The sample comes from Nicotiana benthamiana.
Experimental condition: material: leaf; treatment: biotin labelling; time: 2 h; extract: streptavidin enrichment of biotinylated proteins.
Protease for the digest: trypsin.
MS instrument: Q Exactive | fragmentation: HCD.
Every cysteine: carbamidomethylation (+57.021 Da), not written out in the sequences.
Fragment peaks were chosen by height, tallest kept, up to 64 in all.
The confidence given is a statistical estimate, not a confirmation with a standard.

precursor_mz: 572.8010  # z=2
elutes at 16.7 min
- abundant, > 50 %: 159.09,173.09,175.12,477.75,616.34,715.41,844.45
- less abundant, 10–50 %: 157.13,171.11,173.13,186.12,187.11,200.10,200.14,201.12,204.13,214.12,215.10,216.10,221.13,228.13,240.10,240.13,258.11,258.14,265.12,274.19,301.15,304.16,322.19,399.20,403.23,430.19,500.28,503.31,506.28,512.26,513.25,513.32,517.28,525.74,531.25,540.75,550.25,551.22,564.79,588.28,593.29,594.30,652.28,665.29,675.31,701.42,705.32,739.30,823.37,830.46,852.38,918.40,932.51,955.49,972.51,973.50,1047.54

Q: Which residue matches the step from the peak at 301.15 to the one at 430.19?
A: The distance between the peaks is 129.04, which fits the residue mass of glutamate (E), 129.04.

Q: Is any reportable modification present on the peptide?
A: No reportable modification.

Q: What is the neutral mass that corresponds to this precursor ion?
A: 1143.587 Da. Working: subtract the proton mass 1.00728 from the m/z, then multiply by 2.

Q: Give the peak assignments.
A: 175.12 -> y1+ +R; 274.19 -> y2+ +V; 403.23 -> y3+ +E; 616.34 -> y5+ +VN; 715.41 -> y6+ +V; 844.45 -> y7+ +E; 972.51 -> y8+ +Q; 173.09 -> b2+ +TA; 301.15 -> b3+ +Q; 430.19 -> b4+ +E; 955.49 -> y8-NH3+; 477.75 -> y8-H2O++

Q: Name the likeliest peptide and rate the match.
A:
* TAQEVVNEVR (prob. 99%)

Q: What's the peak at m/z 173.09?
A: The m/z 173.09 peak is b2+, meaning the first 2 residues (TA), charge 1+.

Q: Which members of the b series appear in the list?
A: b2, b3 and b4.

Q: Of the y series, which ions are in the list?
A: y1, y2, y3, y5, y6, y7 and y8.